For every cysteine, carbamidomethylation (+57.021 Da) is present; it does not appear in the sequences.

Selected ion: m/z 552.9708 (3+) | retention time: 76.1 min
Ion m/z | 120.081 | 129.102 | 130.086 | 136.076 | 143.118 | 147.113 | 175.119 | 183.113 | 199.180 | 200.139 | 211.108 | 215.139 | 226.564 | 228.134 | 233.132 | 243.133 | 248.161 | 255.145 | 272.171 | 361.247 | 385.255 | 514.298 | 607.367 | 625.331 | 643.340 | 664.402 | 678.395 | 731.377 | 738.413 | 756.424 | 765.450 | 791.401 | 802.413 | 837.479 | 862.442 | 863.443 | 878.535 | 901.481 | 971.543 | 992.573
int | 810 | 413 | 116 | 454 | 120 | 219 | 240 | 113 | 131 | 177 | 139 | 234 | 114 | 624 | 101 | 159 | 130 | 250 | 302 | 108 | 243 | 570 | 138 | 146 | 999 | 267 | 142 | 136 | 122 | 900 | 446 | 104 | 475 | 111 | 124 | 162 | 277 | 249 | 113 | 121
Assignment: M(ox)LNKLDAVLEEIPR - near certain, 99%
Calculated mass: 1655.8916 Da
Precursor error: -0.6 ppm
Explained intensity: 46%
Backbone bonds with an ion: 8 of 13
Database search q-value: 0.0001
Order not shown by the fragments: M1-D6
Ion assignments: {"y1": 175.119, "a2": 233.132, "b4-H2O²⁺": 243.133, "y2-NH3": 255.145, "y2": 272.171, "y3": 385.255, "y4": 514.298, "y5-H2O": 625.331, "y5": 643.340, "b6": 731.377, "y6-H2O": 738.413, "y6": 756.424, "b7": 802.413, "y7-H2O": 837.479, "b8": 901.481}
Looks chimeric with: LNITGFVITK/2 at m/z 553.33, with y1 147.113, b2 228.134, y2 248.161, y3 361.247, y6 664.402, y7 765.450, y8 878.535, y9 992.573

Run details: Organism: Fervidobacterium pennivorans DSM 9078. The sample was digested using trypsin. These spectra were measured on Orbitrap Exploris 480.